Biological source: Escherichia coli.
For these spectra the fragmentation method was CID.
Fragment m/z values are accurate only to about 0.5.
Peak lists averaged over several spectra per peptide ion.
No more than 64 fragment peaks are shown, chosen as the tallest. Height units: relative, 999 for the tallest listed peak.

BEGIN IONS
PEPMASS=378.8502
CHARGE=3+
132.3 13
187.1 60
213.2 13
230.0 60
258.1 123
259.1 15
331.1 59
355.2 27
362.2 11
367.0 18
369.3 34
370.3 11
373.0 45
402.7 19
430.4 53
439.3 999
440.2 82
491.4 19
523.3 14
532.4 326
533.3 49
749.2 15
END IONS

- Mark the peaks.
  439.3 [y7++], 532.4 [y8++], 258.1 [b2+ or b4++], 230.0 [a2+], 331.1 [y3+], 430.4 [y7-H2O++], 373.0 [precursor-H2O+++], 369.3 [b3-NH3+], 355.2 [y8+++], 370.3 [b3-NH3+ iso1]

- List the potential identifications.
  AWKEEC(+57.02)GVR (confidence 0.99)